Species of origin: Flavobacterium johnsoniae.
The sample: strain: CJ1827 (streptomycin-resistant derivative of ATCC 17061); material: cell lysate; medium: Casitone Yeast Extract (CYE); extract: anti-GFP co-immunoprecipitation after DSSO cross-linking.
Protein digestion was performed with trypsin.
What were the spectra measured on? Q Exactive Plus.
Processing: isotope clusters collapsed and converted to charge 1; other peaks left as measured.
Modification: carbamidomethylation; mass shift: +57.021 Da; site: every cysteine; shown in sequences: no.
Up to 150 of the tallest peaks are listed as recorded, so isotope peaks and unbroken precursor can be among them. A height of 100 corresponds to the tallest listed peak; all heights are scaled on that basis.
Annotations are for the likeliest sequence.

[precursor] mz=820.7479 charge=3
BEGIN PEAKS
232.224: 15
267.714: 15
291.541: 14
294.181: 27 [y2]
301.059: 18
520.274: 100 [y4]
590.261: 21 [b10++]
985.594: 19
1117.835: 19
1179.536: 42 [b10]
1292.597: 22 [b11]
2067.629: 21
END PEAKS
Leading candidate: YKLSDNDTQNIITTYAVPEFK (60%)